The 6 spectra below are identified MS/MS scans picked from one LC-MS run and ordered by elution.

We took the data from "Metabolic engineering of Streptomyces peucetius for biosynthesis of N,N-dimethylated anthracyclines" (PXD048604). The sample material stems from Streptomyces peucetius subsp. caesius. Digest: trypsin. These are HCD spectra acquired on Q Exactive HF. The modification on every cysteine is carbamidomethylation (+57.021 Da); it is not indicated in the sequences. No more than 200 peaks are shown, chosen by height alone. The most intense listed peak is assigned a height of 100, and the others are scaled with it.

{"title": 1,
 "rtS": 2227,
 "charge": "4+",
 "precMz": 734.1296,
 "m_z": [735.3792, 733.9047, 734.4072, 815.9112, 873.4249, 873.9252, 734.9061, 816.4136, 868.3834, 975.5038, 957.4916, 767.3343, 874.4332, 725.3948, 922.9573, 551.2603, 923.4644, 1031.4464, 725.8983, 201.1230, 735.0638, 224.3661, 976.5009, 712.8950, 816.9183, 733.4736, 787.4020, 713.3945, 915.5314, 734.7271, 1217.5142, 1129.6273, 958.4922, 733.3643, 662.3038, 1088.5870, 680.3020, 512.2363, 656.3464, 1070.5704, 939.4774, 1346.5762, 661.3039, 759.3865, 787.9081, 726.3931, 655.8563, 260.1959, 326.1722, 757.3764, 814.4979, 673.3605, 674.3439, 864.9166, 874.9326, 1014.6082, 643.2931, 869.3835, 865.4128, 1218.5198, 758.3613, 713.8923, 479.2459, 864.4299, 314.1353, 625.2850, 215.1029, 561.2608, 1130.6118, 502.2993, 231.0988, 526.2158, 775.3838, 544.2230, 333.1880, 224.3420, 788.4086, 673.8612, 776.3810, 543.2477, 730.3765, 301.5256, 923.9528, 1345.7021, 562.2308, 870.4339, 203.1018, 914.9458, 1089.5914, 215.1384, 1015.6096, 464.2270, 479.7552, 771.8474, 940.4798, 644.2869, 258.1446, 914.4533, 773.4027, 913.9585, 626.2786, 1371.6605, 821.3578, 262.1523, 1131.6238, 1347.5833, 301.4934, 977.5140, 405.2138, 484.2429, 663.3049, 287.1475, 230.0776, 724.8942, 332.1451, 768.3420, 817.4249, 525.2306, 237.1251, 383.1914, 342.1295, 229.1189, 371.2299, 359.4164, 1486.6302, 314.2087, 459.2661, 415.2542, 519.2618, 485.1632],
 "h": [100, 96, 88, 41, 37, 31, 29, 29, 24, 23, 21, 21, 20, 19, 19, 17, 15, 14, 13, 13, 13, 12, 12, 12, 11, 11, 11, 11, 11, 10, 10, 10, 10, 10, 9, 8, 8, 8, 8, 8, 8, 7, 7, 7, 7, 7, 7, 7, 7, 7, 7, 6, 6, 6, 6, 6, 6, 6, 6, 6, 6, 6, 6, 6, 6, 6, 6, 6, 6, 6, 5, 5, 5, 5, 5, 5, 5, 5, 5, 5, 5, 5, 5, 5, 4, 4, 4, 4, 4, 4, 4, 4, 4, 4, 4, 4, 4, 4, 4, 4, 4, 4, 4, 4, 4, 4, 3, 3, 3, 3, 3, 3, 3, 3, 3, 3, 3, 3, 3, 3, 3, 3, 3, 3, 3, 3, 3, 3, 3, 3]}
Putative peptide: VTITKDDTTIVDGGGNSEDVTGRVNQIK with an M+1 precursor [0.99]
Peak labels: 201.1230 = b2 | 203.1018 = internal-TT | 215.1029 = internal-VD | 215.1384 = internal-TI | 230.0776 = internal-DGG | 258.1446 = internal-VTG | 260.1959 = y2 | 314.2087 = b3 | 371.2299 = y3-NH3 | 415.2542 = b4 | 479.2459 = b9-H2O(2+) | 502.2993 = y4 | 673.3605 = y12(2+) | 673.8612 = y12(2+)+i | 730.3765 = y13(2+) | 773.4027 = b7 | 787.4020 = y15(2+) | 787.9081 = y15(2+)+i | 788.4086 = y15(2+)+2i | 814.4979 = y7 | 815.9112 = y16(2+) | 816.4136 = y16(2+)+i | 816.9183 = y16(2+)+2i | 817.4249 = y16(2+)+3i | 864.4299 = y17-H2O(2+) | 864.9166 = y17-NH3(2+) | 865.4128 = y17-NH3(2+)+i | 873.4249 = y17(2+) | 873.9252 = y17(2+)+i | 874.4332 = y17(2+)+2i | 874.9326 = y17(2+)+3i | 913.9585 = y18-H2O(2+) | 914.4533 = y18-H2O(2+)+i | 915.5314 = y8 | 922.9573 = y18(2+) | 923.4644 = y18(2+)+i | 957.4916 = b9-H2O | 958.4922 = b9-H2O+i | 975.5038 = b9 | 976.5009 = b9+i | 1014.6082 = y9 | 1015.6096 = y9+i | 1070.5704 = b10-H2O | 1088.5870 = b10 | 1089.5914 = b10+i | 1129.6273 = y10 | 1345.7021 = y12

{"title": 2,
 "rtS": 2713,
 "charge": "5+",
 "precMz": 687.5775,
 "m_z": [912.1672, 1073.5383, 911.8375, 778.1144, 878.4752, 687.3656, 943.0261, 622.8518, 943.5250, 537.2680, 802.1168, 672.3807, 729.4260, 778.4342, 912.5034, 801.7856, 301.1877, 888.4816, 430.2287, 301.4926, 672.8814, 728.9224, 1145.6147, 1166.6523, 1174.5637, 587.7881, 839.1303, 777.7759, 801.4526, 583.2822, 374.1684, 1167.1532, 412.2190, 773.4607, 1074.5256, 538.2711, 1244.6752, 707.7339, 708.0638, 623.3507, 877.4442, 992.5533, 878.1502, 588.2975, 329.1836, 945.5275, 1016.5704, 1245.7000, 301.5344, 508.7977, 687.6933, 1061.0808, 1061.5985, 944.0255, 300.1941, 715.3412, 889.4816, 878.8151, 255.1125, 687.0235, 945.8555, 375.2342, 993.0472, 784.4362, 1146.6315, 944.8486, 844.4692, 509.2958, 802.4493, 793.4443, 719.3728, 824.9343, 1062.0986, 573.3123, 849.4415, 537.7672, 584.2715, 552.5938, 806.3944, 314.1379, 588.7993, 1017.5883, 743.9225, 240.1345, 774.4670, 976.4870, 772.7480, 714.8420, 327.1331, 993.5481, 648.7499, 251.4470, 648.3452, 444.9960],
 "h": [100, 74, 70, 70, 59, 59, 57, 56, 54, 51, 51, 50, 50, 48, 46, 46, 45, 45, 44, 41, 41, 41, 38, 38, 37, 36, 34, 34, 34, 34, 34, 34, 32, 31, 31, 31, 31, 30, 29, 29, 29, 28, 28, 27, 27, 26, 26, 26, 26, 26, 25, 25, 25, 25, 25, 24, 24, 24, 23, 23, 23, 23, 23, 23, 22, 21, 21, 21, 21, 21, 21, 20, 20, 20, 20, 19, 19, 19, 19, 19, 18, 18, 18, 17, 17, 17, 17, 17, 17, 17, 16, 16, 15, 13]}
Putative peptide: GSQTGGIVTTEAPIHVSNVQLVVEKDGNKVVTR with an M+1 precursor [0.98]
Peak labels: 255.1125 = b3-H2O | 329.1836 = internal-TGGI | 374.1684 = b4 | 375.2342 = y3 | 508.7977 = y9(2+) | 509.2958 = y9(2+)+i | 573.3123 = y10(2+) | 583.2822 = b7-H2O | 584.2715 = b7-NH3 | 622.8518 = y11(2+) | 623.3507 = y11(2+)+i | 648.3452 = internal-PIHVSN | 672.3807 = y12(2+) | 672.8814 = y12(2+)+i | 707.7339 = y19(3+) | 708.0638 = y19(3+)+i | 728.9224 = y13(2+) | 729.4260 = y13(2+)+i | 773.4607 = y7 | 774.4670 = y7+i | 777.7759 = y21(3+) | 778.1144 = y21(3+)+i | 784.4362 = y14-NH3(2+) | 801.4526 = y22(3+) | 801.7856 = y22(3+)+i | 802.1168 = y22(3+)+2i | 802.4493 = y22(3+)+3i | 844.4692 = y23(3+) | 878.1502 = y24(3+) | 888.4816 = y8 | 889.4816 = y8+i | 911.8375 = y25(3+) | 912.1672 = y25(3+)+i | 912.5034 = y25(3+)+2i | 943.0261 = y17(2+) | 943.5250 = y17(2+)+i | 944.0255 = y17(2+)+2i | 944.8486 = y26(3+) | 992.5533 = y18(2+) | 993.0472 = y18(2+)+i | 993.5481 = y18(2+)+2i | 1016.5704 = y9 | 1061.0808 = y19(2+) | 1145.6147 = y10 | 1244.6752 = y11

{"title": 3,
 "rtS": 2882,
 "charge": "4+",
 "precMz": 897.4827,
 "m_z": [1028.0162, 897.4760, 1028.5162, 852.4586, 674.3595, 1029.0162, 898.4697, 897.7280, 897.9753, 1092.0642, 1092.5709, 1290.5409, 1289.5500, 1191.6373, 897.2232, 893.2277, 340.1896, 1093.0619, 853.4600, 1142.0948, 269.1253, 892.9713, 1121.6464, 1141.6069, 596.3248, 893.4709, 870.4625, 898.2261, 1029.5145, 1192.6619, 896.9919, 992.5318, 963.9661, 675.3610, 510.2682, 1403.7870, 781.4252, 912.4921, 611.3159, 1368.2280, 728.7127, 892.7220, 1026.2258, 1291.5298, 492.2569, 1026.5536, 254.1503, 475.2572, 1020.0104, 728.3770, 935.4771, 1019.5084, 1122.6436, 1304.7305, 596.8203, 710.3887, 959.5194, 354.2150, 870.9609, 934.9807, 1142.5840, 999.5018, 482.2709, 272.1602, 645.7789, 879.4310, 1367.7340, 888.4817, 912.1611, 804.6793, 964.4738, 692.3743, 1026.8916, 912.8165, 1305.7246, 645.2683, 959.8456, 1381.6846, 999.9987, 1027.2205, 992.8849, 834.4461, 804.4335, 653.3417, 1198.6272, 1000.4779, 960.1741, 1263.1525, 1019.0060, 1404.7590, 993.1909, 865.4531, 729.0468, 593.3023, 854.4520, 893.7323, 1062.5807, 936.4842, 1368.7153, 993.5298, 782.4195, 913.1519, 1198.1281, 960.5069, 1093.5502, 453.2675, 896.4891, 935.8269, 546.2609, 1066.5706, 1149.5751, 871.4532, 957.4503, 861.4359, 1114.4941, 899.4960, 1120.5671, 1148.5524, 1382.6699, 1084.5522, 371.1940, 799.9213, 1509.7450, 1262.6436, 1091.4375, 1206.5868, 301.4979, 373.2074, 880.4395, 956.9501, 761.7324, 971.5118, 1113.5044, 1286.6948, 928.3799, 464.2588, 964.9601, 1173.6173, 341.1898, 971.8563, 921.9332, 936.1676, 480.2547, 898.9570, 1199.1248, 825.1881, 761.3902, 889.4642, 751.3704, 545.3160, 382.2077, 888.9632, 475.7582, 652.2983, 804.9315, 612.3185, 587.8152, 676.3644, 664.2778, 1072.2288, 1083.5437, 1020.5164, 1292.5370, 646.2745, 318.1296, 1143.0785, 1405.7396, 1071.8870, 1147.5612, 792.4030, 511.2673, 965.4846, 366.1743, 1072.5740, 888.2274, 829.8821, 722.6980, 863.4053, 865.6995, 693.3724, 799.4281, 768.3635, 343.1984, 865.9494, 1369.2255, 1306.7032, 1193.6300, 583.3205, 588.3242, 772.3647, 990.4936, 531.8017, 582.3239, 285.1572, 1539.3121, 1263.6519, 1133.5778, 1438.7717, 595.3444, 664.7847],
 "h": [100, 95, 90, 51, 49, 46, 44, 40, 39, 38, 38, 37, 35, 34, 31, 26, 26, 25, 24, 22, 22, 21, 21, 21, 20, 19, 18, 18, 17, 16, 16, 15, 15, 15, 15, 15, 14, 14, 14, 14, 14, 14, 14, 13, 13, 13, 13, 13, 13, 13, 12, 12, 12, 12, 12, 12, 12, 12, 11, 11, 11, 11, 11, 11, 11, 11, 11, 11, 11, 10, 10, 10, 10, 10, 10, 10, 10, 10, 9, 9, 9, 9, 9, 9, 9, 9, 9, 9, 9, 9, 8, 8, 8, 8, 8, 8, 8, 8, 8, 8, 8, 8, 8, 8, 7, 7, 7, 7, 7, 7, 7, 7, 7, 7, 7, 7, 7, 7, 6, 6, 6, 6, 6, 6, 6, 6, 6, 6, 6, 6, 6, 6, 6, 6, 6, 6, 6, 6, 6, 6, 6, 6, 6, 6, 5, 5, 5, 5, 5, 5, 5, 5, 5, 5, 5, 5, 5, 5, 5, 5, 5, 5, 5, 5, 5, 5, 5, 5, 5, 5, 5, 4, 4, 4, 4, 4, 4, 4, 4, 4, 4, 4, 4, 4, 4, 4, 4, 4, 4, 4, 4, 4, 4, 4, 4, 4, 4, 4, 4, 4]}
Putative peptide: GTLTHTVAAPIEIVKGEEGVLNVTRPNDERQNK with an M+1 precursor [0.99]
Peak labels: 254.1503 = b3-H2O | 272.1602 = b3 | 340.1896 = internal-PIE | 341.1898 = internal-PIE+i | 343.1984 = internal-TVAA | 373.2074 = b4 | 382.2077 = b8-H2O(2+) | 475.2572 = b10(2+) | 475.7582 = b10(2+)+i | 482.2709 = a5 | 492.2569 = b5-H2O | 510.2682 = b5 | 511.2673 = b5+i | 531.8017 = b11(2+) | 545.3160 = y4 | 583.3205 = a6 | 593.3023 = b6-H2O | 596.3248 = b12(2+) | 611.3159 = b6 | 612.3185 = b6+i | 674.3595 = y5 | 675.3610 = y5+i | 676.3644 = y5+2i | 692.3743 = b7-H2O | 693.3724 = b7-H2O+i | 710.3887 = b7 | 728.3770 = y19(3+) | 728.7127 = y19(3+)+i | 729.0468 = y19(3+)+2i | 761.3902 = y20(3+) | 772.3647 = y6-NH3 | 781.4252 = b8 | 792.4030 = y13(2+) | 834.4461 = b9-H2O | 852.4586 = b9 | 853.4600 = b9+i | 870.4625 = y15(2+) | 870.9609 = y15(2+)+i | 892.7220 = prec-H2O(4+) | 892.9713 = prec-NH3(4+) | 893.2277 = prec-NH3(4+)+i | 893.4709 = prec-NH3(4+)+2i | 912.1611 = y24(3+) | 912.4921 = y24(3+)+i | 934.9807 = y16(2+) | 935.4771 = y16(2+)+i | 935.8269 = y25(3+) | 936.1676 = y25(3+)+i | 959.5194 = y26(3+) | 959.8456 = y26(3+)+i | 960.1741 = y26(3+)+2i | 960.5069 = y26(3+)+3i | 971.5118 = b28(3+) | 990.4936 = y17-H2O(2+) | 992.5318 = y27(3+) | 999.5018 = y17(2+) | 999.9987 = y17(2+)+i | 1000.4779 = y8 | 1019.0060 = y18-H2O(2+) | 1019.5084 = y18-NH3(2+) | 1020.0104 = y18-NH3(2+)+i | 1020.5164 = y18-NH3(2+)+2i | 1026.2258 = y28(3+) | 1026.5536 = y28(3+)+i | 1026.8916 = y28(3+)+2i | 1027.2205 = y28(3+)+3i | 1028.0162 = y18(2+) | 1028.5162 = y18(2+)+i | 1029.0162 = y18(2+)+2i | 1029.5145 = y18(2+)+3i | 1062.5807 = b11 | 1066.5706 = b30(3+) | 1071.8870 = y29(3+) | 1072.2288 = y29(3+)+i | 1083.5437 = y19-NH3(2+) | 1092.0642 = y19(2+) | 1092.5709 = y19(2+)+i | 1141.6069 = y20(2+) | 1173.6173 = b12-H2O | 1191.6373 = b12 | 1198.1281 = y21(2+) | 1198.6272 = y21(2+)+i | 1199.1248 = y21(2+)+2i | 1262.6436 = y22(2+) | 1263.1525 = y22(2+)+i | 1263.6519 = y22(2+)+2i | 1286.6948 = b13-H2O | 1304.7305 = b13 | 1305.7246 = b13+i | 1367.7340 = y24(2+) | 1368.2280 = y24(2+)+i | 1403.7870 = b14 | 1438.7717 = y26(2+)

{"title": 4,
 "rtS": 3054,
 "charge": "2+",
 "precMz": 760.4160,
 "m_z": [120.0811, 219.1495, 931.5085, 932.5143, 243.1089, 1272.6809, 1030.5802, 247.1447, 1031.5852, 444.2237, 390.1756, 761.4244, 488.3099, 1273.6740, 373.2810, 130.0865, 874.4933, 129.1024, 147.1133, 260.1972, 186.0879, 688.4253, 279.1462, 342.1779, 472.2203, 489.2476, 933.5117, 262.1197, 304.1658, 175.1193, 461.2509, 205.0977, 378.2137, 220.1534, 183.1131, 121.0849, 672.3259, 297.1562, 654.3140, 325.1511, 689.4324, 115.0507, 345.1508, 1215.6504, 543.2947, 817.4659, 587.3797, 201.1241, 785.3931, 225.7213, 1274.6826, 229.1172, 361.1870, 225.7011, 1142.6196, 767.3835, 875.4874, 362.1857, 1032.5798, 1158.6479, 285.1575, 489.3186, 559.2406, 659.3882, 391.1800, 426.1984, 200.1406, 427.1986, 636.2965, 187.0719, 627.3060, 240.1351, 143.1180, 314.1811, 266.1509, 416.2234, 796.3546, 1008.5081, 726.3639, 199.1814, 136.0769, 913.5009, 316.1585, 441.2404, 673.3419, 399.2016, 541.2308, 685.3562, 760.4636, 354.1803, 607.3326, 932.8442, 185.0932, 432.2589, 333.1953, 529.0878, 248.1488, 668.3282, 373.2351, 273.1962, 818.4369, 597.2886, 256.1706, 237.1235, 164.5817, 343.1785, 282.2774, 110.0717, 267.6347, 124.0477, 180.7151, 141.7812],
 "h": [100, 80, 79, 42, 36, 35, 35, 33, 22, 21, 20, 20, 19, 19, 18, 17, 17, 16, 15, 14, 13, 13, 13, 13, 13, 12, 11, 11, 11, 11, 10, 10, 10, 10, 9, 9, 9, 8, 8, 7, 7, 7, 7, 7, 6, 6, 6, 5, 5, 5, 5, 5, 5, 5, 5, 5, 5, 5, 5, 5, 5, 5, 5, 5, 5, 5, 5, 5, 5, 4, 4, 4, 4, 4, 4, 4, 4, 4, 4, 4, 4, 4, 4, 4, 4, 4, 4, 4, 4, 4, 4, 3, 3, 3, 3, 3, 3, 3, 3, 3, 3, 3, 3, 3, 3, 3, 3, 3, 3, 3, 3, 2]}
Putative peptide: VFGGQVGGETVDLLK with an M+1 precursor [0.99]
Peak labels: 115.0507 = internal-GG | 120.0811 = immonium F | 121.0849 = immonium F+i | 129.1024 = y1-H2O | 130.0865 = y1-NH3 | 147.1133 = y1 | 183.1131 = internal-TV-H2O | 186.0879 = internal-GQ | 187.0719 = internal-GE | 201.1241 = internal-TV | 205.0977 = internal-FG | 219.1495 = a2 | 220.1534 = a2+i | 229.1172 = internal-DL | 243.1089 = internal-GGQ | 247.1447 = b2 | 248.1488 = b2+i | 260.1972 = y2 | 262.1197 = internal-FGG | 285.1575 = internal-GQV | 304.1658 = b3 | 333.1953 = a4 | 342.1779 = internal-GGQV | 343.1785 = internal-GGQV+i | 361.1870 = b4 | 373.2810 = y3 | 390.1756 = internal-FGGQ | 391.1800 = internal-FGGQ+i | 461.2509 = a5 | 472.2203 = b5-NH3 | 488.3099 = y4 | 489.2476 = b5 | 587.3797 = y5 | 688.4253 = y6 | 689.4324 = y6+i | 817.4659 = y7 | 874.4933 = y8 | 913.5009 = y9-H2O | 931.5085 = y9 | 932.5143 = y9+i | 933.5117 = y9+2i | 1030.5802 = y10 | 1031.5852 = y10+i | 1032.5798 = y10+2i | 1158.6479 = y11 | 1215.6504 = y12 | 1272.6809 = y13 | 1273.6740 = y13+i | 1274.6826 = y13+2i

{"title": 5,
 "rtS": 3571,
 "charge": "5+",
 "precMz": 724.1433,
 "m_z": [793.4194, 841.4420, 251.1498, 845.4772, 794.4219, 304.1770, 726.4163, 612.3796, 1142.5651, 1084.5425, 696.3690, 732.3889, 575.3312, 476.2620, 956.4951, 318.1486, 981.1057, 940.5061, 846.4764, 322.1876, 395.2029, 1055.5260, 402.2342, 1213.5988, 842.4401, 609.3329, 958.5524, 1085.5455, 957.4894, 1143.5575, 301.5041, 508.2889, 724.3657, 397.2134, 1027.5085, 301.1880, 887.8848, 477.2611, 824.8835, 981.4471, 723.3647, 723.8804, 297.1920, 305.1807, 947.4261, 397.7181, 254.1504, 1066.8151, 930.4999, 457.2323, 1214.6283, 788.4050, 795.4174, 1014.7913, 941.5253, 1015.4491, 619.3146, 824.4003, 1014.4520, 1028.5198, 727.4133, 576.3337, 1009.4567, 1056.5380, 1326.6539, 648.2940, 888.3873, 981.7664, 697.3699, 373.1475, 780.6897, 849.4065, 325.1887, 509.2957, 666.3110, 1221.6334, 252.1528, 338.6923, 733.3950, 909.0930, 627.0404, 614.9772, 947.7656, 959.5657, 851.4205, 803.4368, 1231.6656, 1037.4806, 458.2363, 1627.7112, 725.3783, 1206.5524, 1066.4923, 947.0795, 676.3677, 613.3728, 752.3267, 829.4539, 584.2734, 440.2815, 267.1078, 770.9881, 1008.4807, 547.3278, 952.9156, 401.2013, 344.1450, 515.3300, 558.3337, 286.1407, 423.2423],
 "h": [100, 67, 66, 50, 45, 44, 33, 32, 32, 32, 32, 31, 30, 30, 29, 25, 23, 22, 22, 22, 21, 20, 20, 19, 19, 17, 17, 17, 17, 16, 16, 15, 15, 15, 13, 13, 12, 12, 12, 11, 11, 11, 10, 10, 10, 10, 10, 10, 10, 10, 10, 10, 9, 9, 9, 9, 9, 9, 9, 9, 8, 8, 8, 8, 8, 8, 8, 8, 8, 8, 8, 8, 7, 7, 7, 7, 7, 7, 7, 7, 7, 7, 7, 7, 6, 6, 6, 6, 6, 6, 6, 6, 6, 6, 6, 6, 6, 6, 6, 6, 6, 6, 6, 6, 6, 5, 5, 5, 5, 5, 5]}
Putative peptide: HIAPGVTTDELDRVAHEFMCDHGAYPSTLGYR with an M+1 precursor [0.99]
Peak labels: 251.1498 = b2 | 252.1528 = b2+i | 254.1504 = internal-PGV | 267.1078 = internal-HE | 286.1407 = internal-PST | 304.1770 = b3-H2O | 305.1807 = b3-H2O+i | 322.1876 = b3 | 325.1887 = internal-APGV | 338.6923 = b7(2+) | 395.2029 = y3 | 397.2134 = y7(2+) | 397.7181 = y7(2+)+i | 476.2620 = b5 | 477.2611 = b5+i | 508.2889 = y4 | 509.2957 = y4+i | 575.3312 = b6 | 576.3337 = b6+i | 609.3329 = y5 | 676.3677 = b7 | 696.3690 = y6 | 697.3699 = y6+i | 788.4050 = b15(2+) | 793.4194 = y7 | 794.4219 = y7+i | 887.8848 = y15(2+) | 888.3873 = y15(2+)+i | 947.0795 = y24(3+) | 956.4951 = y8 | 1014.4520 = y26(3+) | 1014.7913 = y26(3+)+i | 1027.5085 = y9 | 1028.5198 = y9+i | 1066.4923 = y28(3+) | 1084.5425 = y10 | 1085.5455 = y10+i | 1627.7112 = y14

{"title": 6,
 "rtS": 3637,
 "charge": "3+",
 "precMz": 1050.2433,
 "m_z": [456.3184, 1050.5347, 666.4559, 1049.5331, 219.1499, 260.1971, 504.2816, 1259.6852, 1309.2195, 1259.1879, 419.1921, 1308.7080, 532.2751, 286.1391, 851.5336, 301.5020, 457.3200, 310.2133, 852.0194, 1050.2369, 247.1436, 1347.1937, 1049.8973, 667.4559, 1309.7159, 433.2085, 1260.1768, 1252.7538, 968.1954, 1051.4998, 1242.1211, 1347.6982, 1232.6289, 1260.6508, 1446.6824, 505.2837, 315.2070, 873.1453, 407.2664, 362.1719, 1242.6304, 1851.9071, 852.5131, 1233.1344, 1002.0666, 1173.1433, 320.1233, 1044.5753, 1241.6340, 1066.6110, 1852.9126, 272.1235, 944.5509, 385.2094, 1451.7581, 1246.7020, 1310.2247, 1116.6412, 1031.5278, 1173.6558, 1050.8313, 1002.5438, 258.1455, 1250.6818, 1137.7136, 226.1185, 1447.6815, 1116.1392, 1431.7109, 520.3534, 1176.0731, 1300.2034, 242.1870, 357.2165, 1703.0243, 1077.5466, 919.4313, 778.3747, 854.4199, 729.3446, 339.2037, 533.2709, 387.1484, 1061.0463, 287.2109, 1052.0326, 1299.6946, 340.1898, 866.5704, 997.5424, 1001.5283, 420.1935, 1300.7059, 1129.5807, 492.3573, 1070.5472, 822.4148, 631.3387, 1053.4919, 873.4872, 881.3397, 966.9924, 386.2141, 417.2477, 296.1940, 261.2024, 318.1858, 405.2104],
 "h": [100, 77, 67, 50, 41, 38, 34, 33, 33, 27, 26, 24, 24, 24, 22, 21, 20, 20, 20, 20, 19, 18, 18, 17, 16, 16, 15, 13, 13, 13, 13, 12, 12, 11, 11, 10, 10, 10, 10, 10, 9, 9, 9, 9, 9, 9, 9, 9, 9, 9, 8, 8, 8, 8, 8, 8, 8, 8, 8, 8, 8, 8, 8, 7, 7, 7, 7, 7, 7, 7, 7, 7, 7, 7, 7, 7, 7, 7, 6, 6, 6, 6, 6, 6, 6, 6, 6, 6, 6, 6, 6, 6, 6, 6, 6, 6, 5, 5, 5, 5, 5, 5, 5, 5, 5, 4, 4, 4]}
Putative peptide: FVDGIVGDDVKDADGRLHTGITSIPLPVLK with an M+1 precursor [0.90]
Peak labels: 219.1499 = a2 | 242.1870 = y2-H2O | 247.1436 = b2 | 260.1971 = y2 | 261.2024 = y2+i | 272.1235 = internal-VDG | 286.1391 = internal-DGI | 310.2133 = internal-LPV | 362.1719 = b3 | 385.2094 = internal-VDGI | 387.1484 = internal-VGDD | 407.2664 = internal-PLPV | 419.1921 = b4 | 420.1935 = b4+i | 456.3184 = y4 | 457.3200 = y4+i | 504.2816 = a5 | 505.2837 = a5+i | 532.2751 = b5 | 631.3387 = b6 | 666.4559 = y6 | 667.4559 = y6+i | 851.5336 = y16(2+) | 866.5704 = y8 | 944.5509 = y18(2+) | 1002.0666 = y19(2+) | 1137.7136 = y11 | 1176.0731 = b23-H2O(2+) | 1232.6289 = b24-H2O(2+) | 1233.1344 = b24-H2O(2+)+i | 1241.6340 = b24(2+) | 1250.6818 = y24-NH3(2+) | 1259.1879 = y24(2+) | 1259.6852 = y24(2+)+i | 1260.1768 = y24(2+)+2i | 1308.7080 = y25(2+) | 1309.2195 = y25(2+)+i | 1309.7159 = y25(2+)+2i | 1310.2247 = y25(2+)+3i | 1446.6824 = b14 | 1447.6815 = b14+i